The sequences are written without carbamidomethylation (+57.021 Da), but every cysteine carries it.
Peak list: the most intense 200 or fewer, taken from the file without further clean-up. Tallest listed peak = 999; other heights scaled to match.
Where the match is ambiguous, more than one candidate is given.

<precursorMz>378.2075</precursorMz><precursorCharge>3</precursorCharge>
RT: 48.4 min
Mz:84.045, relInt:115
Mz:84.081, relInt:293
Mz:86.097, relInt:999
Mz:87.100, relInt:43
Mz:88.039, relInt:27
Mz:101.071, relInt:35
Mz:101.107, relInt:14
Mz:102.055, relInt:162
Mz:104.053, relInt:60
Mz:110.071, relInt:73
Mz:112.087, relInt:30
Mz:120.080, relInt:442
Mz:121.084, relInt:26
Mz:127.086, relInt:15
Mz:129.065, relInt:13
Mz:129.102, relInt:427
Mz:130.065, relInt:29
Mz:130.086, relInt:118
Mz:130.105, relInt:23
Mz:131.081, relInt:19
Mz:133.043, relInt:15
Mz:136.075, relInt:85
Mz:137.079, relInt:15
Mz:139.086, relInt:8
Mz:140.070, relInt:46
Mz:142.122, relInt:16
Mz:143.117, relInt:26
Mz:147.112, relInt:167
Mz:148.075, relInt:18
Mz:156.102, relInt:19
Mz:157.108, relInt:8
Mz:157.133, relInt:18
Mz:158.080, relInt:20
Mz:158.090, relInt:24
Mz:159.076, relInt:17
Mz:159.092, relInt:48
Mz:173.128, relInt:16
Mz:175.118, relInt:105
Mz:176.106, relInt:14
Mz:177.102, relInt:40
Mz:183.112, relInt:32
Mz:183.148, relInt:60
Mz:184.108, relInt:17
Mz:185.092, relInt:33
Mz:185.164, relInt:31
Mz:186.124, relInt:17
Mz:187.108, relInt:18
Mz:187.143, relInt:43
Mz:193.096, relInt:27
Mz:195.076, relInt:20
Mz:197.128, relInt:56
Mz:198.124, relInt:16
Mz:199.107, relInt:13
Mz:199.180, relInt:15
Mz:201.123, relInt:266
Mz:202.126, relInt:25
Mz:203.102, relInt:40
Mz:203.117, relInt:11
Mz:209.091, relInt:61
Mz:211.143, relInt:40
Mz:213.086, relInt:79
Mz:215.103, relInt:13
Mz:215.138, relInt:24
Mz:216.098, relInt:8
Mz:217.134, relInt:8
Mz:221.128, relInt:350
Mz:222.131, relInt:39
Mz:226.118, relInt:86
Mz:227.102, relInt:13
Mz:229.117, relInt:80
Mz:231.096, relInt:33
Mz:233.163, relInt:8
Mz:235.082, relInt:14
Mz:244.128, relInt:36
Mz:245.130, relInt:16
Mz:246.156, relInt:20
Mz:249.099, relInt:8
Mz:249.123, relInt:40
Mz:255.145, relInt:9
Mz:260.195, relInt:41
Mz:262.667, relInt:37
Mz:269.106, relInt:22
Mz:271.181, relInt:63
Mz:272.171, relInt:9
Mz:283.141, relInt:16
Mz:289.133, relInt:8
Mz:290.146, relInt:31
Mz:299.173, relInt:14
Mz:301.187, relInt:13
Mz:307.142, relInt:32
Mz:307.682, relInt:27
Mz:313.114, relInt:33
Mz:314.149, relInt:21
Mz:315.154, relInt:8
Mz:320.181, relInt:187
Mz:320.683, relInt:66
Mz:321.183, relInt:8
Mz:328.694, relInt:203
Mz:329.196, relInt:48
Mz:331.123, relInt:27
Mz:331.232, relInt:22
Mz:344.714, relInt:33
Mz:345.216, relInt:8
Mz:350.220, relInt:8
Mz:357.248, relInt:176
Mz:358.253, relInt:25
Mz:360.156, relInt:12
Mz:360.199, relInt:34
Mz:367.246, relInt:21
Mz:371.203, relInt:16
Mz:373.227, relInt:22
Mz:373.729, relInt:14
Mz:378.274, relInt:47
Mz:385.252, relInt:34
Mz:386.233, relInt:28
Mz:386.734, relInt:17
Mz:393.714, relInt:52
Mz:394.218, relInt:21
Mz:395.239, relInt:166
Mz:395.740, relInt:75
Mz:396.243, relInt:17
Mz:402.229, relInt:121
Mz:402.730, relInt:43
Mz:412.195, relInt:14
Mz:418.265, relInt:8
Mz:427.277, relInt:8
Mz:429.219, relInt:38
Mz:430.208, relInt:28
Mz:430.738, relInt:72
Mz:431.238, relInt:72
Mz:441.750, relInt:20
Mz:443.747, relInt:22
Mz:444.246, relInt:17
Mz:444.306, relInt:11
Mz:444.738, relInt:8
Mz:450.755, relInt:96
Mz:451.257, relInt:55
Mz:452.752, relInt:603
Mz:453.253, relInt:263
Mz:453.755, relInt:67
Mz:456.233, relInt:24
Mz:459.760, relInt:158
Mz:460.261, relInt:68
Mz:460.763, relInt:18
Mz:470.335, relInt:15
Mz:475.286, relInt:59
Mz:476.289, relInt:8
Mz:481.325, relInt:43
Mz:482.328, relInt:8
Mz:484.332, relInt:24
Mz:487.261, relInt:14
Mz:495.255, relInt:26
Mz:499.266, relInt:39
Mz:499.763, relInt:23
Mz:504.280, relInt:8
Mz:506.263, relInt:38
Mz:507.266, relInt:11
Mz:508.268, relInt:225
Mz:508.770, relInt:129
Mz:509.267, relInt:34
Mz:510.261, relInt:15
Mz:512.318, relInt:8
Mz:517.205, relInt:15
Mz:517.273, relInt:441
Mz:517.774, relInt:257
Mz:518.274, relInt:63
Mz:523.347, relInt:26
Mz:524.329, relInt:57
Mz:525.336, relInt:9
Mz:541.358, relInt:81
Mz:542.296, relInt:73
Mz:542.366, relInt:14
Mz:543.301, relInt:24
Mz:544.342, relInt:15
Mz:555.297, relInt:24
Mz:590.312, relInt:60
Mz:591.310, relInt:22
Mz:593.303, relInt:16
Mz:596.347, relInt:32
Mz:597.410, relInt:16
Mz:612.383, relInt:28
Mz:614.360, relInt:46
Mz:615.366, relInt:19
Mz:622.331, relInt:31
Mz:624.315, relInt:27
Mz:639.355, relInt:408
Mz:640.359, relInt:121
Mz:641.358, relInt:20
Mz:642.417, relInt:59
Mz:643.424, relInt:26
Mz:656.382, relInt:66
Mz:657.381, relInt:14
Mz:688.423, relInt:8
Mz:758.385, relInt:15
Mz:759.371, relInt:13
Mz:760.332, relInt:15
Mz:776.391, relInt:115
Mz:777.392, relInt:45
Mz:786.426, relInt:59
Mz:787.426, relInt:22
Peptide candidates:
* IDKWDGSAIK (0.90)
* VETFPLRRD (0.05)
Modified residues: none; Molecular formula: C51H81N13O16; Intensity explained: 25%; Bond coverage: 9 of 9; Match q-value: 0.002
Peak labels (top candidate): 147.112 [y1], 260.195 [y2], 331.232 [y3], 418.265 [y4], 475.286 [y5], 590.312 [y6], 776.391 [y7], 510.261 [y9++], 229.117 [b2], 129.102 [y1-H2O], 130.086 [y1-NH3], 758.385 [y7-H2O], 759.371 [y7-NH3], 201.123 [a2], 216.098 [int. GSA], 331.123 [int. DGSA], 430.208 [int. DKW], 84.081 [K-NH3 immonium], 86.097 [L/I immonium], 88.039 [D immonium], 101.107 [K immonium], 159.092 [W immonium], 87.100 [L/I immonium iso1], 130.105 [y1-H2O iso1], 202.126 [a2 iso1], 476.289 [y5 iso1], 591.310 [y6 iso1], 777.392 [y7 iso1]

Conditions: Taxonomy: Mytilus edulis. Experimental condition: material: digestive gland mitochondria; extract: phosphoprotein enrichment; treatment: hypoxia-reoxygenation (10 min anoxia, 15 min reoxygenation). The proteins had been digested by trypsin. Mass spectrometer used: Q Exactive.